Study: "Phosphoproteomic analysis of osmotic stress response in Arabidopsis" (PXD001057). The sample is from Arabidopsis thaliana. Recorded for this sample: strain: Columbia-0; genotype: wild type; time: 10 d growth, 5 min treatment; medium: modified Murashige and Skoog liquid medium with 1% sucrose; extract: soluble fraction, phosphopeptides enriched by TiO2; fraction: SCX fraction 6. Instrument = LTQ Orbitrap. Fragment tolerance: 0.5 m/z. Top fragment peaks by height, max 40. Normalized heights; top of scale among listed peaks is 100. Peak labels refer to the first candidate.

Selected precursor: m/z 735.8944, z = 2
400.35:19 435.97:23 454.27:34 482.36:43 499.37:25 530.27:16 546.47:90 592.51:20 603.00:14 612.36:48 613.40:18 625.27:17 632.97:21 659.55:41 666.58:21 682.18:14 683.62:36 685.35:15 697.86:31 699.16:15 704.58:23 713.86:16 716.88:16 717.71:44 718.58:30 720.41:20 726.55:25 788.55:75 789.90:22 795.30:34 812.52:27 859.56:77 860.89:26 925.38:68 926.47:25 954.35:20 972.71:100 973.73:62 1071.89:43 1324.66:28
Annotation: 400.35 b4, 482.36 b5-17, 499.37 b5, 546.47 y5, 612.36 b6, 613.40 b6 M+1, 659.55 y6, 666.58 b7-17, 683.62 b7, 788.55 y7, 812.52 b8, 859.56 y8, 925.38 b9, 926.47 b9 M+1, 972.71 y9, 973.73 y9 M+1, 1071.89 y10, 1324.66 b13
Candidates, best first: {"N[+0.9840]GNLVLAELN[+0.9840]GQVK": "likely, 65%", "NGN[+0.9840]LVLAELN[+0.9840]GQVK": "unlikely, 20%", "N[+0.9840]GNLVLAELNGQ[+0.9840]VK": "unlikely, 10%"}
Source protein: EP1-like glycoprotein 1 (At1g78820, Q9ZVA1); Protein positions: 114-127; Protein's organism: Arabidopsis thaliana; Neutral mass: 1469.774 Da